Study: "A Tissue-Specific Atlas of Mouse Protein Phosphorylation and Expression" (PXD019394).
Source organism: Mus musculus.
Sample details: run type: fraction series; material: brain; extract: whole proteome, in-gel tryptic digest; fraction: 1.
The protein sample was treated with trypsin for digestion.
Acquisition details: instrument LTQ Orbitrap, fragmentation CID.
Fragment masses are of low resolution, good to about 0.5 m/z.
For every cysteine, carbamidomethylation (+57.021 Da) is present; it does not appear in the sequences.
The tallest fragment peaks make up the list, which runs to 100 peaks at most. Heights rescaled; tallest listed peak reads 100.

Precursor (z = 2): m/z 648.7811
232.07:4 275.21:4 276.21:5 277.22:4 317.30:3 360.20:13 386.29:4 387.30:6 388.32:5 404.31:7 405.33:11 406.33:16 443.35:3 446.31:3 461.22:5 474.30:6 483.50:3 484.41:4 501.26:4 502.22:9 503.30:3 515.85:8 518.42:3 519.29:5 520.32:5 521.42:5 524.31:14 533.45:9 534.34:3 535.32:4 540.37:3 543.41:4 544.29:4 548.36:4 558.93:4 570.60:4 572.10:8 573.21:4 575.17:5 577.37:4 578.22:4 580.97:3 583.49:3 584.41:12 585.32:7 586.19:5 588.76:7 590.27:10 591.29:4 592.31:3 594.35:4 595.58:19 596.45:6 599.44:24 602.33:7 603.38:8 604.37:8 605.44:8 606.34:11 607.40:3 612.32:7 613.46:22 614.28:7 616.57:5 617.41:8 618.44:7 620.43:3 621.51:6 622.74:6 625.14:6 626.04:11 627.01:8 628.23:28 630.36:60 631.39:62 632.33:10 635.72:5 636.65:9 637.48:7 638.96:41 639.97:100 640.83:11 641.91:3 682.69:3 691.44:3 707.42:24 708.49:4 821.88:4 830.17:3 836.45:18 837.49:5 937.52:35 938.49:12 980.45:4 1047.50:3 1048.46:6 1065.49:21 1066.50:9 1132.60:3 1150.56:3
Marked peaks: y3 +GLK = 317.30; y4 +E = 446.31; y5 +C = 606.34; y6 +T = 707.42; y7 +E = 836.45; y8 +T = 937.52; y9 +Q = 1065.49; y9^2+ = 533.45; b2 +CA = 232.07; b3 +Q = 360.20; b4 +T = 461.22; b5 +E = 590.27; b6 +T = 691.44; b8 +CE = 980.45; b10 +GL = 1150.56; y9-18 = 1047.50; y9-18^2+ = 524.31; b10-18 = 1132.60; prec-18^2+ = 639.97; b5 iso1 = 591.29; y5 iso1 = 607.40; y6 iso1 = 708.49; y7 iso1 = 837.49; y8 iso1 = 938.49; y9 iso1 = 1066.50
Matches:
1. CAQTETCEGLK: confident, 99%
Modifications: only the fixed ones; Elemental formula: C50H85N15O21S2; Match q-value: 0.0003; Organism: Mus musculus; Precursor neutral mass: 1295.548 Da